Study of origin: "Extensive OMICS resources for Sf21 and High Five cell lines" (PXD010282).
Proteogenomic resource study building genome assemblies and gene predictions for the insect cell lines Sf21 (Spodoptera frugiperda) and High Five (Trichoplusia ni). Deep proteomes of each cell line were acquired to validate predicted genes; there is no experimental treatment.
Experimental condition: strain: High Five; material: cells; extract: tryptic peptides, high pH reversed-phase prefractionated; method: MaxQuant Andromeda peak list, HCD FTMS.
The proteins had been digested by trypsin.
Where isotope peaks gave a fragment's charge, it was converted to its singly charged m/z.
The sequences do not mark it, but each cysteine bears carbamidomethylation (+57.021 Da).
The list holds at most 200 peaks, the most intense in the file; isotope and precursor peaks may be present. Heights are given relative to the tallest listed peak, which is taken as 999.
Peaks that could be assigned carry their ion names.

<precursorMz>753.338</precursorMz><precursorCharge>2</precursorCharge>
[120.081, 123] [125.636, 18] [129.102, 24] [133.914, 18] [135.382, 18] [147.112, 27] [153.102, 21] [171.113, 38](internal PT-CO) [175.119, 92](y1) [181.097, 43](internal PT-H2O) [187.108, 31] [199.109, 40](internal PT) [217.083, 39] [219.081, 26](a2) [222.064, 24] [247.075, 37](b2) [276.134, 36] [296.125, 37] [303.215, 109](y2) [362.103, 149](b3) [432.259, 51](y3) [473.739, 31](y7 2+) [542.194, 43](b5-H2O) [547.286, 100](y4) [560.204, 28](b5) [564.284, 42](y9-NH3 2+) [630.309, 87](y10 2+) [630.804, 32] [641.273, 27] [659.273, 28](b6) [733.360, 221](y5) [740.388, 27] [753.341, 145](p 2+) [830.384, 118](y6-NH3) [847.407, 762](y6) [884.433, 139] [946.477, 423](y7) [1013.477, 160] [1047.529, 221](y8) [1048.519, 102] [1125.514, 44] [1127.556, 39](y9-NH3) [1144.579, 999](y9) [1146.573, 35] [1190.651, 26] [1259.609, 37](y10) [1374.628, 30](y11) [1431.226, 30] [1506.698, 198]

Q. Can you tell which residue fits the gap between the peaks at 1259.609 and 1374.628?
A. Spacing 115.019 -> aspartate (D), residue mass 115.027.

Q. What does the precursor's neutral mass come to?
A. 1504.661 Da, i.e. (m/z − 1.00728) × 2.

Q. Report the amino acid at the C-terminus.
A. Arginine (R)

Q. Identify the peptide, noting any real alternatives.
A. {"MDDPTVNWDEKR": "99%"}

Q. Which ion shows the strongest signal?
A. The peak at m/z 1144.579 is the ion y9, which here means the last 9 residues (PTVNWDEKR), charge 1+.

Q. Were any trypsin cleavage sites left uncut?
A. 1: after K11.